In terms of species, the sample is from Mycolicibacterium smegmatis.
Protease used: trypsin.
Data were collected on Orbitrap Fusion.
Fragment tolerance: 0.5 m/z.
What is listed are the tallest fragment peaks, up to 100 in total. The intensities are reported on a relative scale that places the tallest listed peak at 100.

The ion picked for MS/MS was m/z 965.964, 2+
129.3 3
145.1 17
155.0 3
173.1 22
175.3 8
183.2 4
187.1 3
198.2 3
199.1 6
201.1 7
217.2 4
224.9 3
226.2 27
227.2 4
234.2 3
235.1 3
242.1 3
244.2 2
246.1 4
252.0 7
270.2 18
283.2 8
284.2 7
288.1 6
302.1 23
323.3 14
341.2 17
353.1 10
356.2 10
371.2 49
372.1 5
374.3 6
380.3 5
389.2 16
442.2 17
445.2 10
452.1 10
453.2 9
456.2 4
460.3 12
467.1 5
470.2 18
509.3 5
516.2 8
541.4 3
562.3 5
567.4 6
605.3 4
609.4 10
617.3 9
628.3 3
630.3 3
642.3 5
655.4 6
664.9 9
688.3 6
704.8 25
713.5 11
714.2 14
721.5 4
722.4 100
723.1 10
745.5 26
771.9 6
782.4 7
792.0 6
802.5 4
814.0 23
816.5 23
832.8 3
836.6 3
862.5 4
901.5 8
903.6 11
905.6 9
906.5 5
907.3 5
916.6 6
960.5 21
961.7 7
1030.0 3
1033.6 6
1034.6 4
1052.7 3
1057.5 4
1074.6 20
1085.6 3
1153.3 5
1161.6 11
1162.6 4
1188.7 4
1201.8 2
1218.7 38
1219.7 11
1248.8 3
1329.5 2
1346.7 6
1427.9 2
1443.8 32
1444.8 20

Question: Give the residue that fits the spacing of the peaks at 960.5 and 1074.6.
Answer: It works out to 114.1, which fits asparagine (N) (residue mass 114.0).

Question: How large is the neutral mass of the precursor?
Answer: (m/z − 1.00728) × 2 = 1929.913 Da.

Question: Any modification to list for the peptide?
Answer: Modifications to report: none.

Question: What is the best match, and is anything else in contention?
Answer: TAESVPQGSNGSAGATAAQAR
Posterior probability: 99%

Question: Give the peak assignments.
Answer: a2 at 145.1, b2 at 173.1, y1 at 175.3, y2 at 246.1, b3 at 302.1, y3-H2O at 356.2, b4-H2O at 371.2, y3 at 374.3, b4 at 389.2, y4 at 445.2, a5 at 460.3, b5-H2O at 470.2, y5 at 516.2, b6-H2O at 567.4, y6 at 617.3, y15-H2O++ at 664.9, y7 at 688.3, y16-H2O++ or b7 at 713.5, y16++ at 722.4, y8 at 745.5, y17++ at 771.9, y9 at 816.5, y10 at 903.6, y11 at 960.5, y12-NH3 at 1057.5, y12 at 1074.6, y13 at 1161.6, y13 M+1 at 1162.6, y14 at 1218.7, y14 M+1 at 1219.7, y15 at 1346.7, y16 at 1443.8, y16 M+1 at 1444.8

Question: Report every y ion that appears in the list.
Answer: y1, y2, y3, y4, y5, y6, y7, y8, y9, y10, y11, y12, y13, y14, y15, y16 and y17.

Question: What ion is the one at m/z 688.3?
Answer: The peak at m/z 688.3 is assigned to y7, which represents the last 7 residues (ATAAQAR), charge 1+.

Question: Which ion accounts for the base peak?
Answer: m/z: 722.4 | Ion: y16++ | Description: the last 16 residues (PQGSNGSAGATAAQAR), charge 2+